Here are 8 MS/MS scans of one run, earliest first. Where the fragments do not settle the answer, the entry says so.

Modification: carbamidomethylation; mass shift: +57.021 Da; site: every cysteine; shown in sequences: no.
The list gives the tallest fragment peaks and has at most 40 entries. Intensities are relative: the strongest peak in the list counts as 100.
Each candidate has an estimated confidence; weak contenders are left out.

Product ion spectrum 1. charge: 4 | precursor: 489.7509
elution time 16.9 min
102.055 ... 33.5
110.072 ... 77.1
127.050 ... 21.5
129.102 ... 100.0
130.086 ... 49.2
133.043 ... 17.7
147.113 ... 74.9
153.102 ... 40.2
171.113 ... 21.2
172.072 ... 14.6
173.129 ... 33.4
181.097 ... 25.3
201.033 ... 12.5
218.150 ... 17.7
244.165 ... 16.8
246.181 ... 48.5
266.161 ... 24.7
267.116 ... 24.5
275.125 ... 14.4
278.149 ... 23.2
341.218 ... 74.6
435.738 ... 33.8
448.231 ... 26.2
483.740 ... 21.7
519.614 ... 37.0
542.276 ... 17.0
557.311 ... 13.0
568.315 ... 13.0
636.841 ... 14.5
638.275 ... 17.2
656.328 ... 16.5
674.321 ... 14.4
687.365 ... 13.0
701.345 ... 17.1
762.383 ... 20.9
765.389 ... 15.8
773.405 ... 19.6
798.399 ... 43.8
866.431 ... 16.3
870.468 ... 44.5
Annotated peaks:
mz,ion
147.113,y1
246.181,y2
870.468,y9
435.738,y9++
568.315,y11++
636.841,y12++
519.614,y15+++
557.311,y16+++
129.102,y1-H2O
130.086,y1-NH3
133.043,a1
172.072,int. GGG
102.055,immonium E
110.072,immonium H
Match: CGS[Dehydrated]LGNIHHKPGGGQVEVK, 35%; something else, 65%

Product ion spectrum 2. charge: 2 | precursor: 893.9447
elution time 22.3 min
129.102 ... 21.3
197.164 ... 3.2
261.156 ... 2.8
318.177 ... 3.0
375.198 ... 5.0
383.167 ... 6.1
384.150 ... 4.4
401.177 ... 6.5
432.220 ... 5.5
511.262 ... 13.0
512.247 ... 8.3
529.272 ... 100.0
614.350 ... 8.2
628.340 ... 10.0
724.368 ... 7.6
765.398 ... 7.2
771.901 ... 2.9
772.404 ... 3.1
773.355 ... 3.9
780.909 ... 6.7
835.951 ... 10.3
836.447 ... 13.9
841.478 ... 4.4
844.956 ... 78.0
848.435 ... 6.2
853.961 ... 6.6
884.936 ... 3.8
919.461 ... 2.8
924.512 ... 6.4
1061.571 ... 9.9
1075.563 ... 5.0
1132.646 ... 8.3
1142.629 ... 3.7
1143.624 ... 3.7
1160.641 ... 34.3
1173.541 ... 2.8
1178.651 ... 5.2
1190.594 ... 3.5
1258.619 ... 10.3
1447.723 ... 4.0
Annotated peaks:
mz,ion
261.156,y2
318.177,y3
375.198,y4
432.220,y5
529.272,y6
628.340,y7
765.398,y8
1173.541,y11
773.355,y15++
614.350,b6
841.478,b8
1258.619,b11
129.102,y1-H2O
512.247,y6-NH3
848.435,y9-H3PO4
1075.563,y11-H3PO4
1190.594,y12-H3PO4
1447.723,y15-H3PO4
724.368,y15-H3PO4++
780.909,y16-H3PO4++
924.512,b9-H3PO4
1061.571,b10-H3PO4
1160.641,b11-H3PO4
771.901,b16-H3PO4++
844.956,prec-H3PO4++
884.936,prec-H2O++
383.167,int. PGGGN
772.404,b16-H3PO4++ 13C
Match: KIGSLDNIT[Phospho]HVPGGGNK, 99%
From protein: Microtubule-associated protein tau (MAPT, P10636)

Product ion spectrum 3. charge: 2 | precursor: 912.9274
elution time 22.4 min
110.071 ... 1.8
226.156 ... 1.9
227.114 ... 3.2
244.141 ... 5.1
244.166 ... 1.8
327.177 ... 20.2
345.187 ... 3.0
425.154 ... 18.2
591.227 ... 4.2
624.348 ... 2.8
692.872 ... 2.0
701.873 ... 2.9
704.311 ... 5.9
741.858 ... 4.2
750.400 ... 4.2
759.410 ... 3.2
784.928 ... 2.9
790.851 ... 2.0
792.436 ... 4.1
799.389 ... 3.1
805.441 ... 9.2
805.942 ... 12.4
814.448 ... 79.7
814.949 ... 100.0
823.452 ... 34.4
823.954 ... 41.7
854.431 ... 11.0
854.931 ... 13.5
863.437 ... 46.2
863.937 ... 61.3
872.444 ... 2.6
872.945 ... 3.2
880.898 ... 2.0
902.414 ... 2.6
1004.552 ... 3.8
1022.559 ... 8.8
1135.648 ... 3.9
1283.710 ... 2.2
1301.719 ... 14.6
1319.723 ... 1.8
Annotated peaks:
mz,ion
244.166,y2
1022.559,y9
1135.648,y10
244.141,b2
425.154,b3
790.851,b13++
226.156,y2-H2O
1004.552,y9-H2O
1301.719,y12-H3PO4
227.114,b2-NH3
327.177,b3-H3PO4
591.227,b5-H3PO4
704.311,b6-H3PO4
902.414,b8-H3PO4
741.858,b13-H3PO4++
863.437,prec-H3PO4++
863.937,prec-H3PO4++ 13C
Match: SRT[Phospho]PS[Phospho]LPTPPTREPK at M+1, 90%
From protein: Microtubule-associated protein tau (MAPT, P10636)

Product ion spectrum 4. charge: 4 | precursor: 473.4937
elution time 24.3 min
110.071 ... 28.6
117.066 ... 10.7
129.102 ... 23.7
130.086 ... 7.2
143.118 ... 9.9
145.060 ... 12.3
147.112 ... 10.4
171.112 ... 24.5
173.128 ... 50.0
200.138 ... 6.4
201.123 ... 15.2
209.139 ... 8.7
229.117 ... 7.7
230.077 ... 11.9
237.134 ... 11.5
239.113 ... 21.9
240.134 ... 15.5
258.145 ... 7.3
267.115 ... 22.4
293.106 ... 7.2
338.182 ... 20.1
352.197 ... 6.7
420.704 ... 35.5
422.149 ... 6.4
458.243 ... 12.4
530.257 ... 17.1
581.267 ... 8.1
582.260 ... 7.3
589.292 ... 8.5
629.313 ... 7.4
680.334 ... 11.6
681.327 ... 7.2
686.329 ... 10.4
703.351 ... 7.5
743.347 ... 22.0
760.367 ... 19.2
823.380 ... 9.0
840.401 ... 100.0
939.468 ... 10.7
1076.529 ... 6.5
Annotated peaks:
mz,ion
147.112,y1
201.123,b2
258.145,b3
129.102,y1-H2O
130.086,y1-NH3
240.134,b3-H2O
173.128,a2
110.071,immonium H
Match: SLGDRPTLRTVKHDS[Phospho]K at M+1, 15%; SLGDRPT[Phospho]LRTVKHDSK at M+1, 10%; GAAGRDGTPGVQGPQGPPGSK, 10%; SLGDRPTLRT[Phospho]VKHDSK at M+1, 10%; something else, 55%

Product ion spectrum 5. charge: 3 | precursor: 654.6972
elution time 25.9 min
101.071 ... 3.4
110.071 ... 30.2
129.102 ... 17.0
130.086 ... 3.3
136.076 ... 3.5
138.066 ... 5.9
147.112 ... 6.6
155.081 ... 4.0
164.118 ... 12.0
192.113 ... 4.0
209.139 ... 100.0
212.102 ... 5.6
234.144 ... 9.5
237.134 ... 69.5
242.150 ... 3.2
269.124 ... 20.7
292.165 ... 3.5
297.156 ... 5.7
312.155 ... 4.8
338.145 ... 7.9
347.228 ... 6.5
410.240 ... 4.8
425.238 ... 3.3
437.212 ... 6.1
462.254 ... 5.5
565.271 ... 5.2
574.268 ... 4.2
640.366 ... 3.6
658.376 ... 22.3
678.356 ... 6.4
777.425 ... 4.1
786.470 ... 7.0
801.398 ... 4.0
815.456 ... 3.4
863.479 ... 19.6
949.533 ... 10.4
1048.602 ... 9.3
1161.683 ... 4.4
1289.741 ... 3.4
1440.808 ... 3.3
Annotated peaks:
mz,ion
147.112,y1
234.144,y2
347.228,y3
462.254,y4
658.376,y6
786.470,y7
949.533,y8
1048.602,y9
1161.683,y10
1289.741,y11
863.479,y17++
237.134,b2
574.268,b7
801.398,b9
129.102,y1-H2O
130.086,y1-NH3
640.366,y6-H2O
1440.808,y13-NH3
209.139,a2
155.081,int. PG
212.102,int. PGG
242.150,int. QI
269.124,int. PGGG
292.165,int. YK
297.156,int. S[Dehydrated]VQ
312.155,int. PVD
338.145,int. PGGGS[Dehydrated]
410.240,int. S[Dehydrated]VQI
425.238,int. PVDL
437.212,int. PGGGS[Dehydrated]V
101.071,immonium Q
110.071,immonium H
136.076,immonium Y
Match: HVPGGGS[Dehydrated]VQIVYKPVDLSK, 80%; something else, 20%

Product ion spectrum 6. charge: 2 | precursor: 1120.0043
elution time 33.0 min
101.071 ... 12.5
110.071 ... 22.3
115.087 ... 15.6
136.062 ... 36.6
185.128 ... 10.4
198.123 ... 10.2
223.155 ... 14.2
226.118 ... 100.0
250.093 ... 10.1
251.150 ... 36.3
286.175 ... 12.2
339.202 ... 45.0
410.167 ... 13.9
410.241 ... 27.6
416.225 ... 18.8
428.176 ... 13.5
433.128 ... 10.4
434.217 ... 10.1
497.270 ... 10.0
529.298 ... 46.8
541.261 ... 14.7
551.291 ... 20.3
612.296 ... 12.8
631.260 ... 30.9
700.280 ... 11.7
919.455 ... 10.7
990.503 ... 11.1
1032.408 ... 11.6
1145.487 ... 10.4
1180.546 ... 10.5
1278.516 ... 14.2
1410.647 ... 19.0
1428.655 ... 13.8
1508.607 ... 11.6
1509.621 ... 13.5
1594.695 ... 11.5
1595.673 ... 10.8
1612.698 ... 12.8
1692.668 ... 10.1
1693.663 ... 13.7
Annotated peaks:
mz,ion
529.298,y5
251.150,b2
631.260,b5
1278.516,b12
286.175,y3-H2O
434.217,b4-H3PO4
700.280,b6-H2O
1032.408,b10-H2O
1145.487,b11-H2O
1180.546,b12-H3PO4
1410.647,b14-H3PO4
1612.698,b16-H3PO4
1692.668,b16-H2O
1693.663,b16-NH3
223.155,a2
339.202,int. PQL
410.241,int. PQLA
428.176,int. DSPQ
101.071,immonium Q
110.071,immonium H
Match: HLS[Phospho]NVSSTGSIDMVDSPQLAT, 50%; HLSNVS[Phospho]STGSIDMVDSPQLAT, 25%; HLSNVSS[Phospho]TGSIDMVDSPQLAT, 5%; HLSNVSST[Phospho]GSIDMVDSPQLAT, 5%; something else, 15%
From protein: Microtubule-associated protein tau (MAPT, P10636)

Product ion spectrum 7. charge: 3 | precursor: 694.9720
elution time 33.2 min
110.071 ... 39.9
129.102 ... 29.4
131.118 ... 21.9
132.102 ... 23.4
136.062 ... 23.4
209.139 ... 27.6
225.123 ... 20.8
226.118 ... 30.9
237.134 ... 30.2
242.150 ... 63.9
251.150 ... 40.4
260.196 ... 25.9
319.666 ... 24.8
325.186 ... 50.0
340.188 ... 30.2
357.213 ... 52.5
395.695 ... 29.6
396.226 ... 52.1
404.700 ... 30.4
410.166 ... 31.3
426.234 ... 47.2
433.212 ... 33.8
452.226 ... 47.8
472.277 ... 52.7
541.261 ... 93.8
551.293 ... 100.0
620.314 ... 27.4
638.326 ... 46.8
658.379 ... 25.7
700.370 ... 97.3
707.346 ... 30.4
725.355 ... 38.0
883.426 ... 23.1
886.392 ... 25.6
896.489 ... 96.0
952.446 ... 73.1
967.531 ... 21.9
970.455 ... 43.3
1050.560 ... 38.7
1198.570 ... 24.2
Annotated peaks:
mz,ion
132.102,y1
357.213,y3
251.150,b2
452.226,b4
551.293,b5
638.326,b6
319.666,b6++
725.355,b7
883.426,b9
970.455,b10
1198.570,b12
242.150,y2-H2O
340.188,y3-NH3
426.234,y4-H3PO4
541.261,y5-H3PO4
620.314,b6-H2O
707.346,b7-H2O
404.700,b8-H2O++
433.212,b9-H2O++
952.446,b10-H2O
226.118,int. PQ
110.071,immonium H
Match: HLSNVSSTGSIDM[Oxidation]VDS[Phospho]PQL, 98%
From protein: Microtubule-associated protein tau (MAPT, P10636)

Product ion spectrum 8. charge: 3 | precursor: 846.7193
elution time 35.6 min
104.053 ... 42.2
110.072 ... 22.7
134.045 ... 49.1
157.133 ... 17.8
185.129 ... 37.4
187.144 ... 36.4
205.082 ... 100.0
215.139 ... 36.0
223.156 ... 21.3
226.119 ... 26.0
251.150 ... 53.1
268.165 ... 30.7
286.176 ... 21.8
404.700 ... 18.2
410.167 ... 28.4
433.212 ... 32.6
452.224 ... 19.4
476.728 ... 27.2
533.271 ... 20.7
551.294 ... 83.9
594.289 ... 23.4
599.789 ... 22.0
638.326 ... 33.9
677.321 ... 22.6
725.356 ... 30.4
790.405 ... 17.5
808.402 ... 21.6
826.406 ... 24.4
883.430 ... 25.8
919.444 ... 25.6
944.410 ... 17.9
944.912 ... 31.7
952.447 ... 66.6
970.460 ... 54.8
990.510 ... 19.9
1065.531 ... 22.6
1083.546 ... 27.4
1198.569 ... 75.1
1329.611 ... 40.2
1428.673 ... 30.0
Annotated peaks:
mz,ion
134.045,y1
205.082,y2
251.150,b2
452.224,b4
551.294,b5
638.326,b6
725.356,b7
826.406,b8
883.430,b9
970.460,b10
1083.546,b11
1198.569,b12
599.789,b12++
1329.611,b13
1428.673,b14
808.402,b8-H2O
404.700,b8-H2O++
433.212,b9-H2O++
952.447,b10-H2O
476.728,b10-H2O++
1065.531,b11-H2O
533.271,b11-H2O++
223.156,a2
157.133,int. LA-CO
185.129,int. LA
187.144,int. TL-CO
215.139,int. TL
226.119,int. PQ
268.165,int. LAT-H2O
286.176,int. LAT
104.053,immonium M
110.072,immonium H
Match: HLSNVSSTGSIDMVDS[Phospho]PQLATLAD, 90%; HLSNVSSTGSIDMVDSPQLAT[Phospho]LAD, 10%
From protein: Microtubule-associated protein tau (MAPT, P10636)

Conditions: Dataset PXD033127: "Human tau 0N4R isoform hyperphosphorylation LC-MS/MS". The sample under study is from Homo sapiens. Recombinant tau reduced (DTT), alkylated (iodoacetamide), trypsin digested; nanoUPLC C18 2-40% B over 30 min; Q Exactive Orbitrap, resolution 35000, m/z 380-1500, top 20 HCD. The sample: material: recombinant tau 0N4R protein; genotype: wild type tau; treatment: PKA then SAPK4 phosphorylation. The digestion used trypsin. Run on Q Exactive.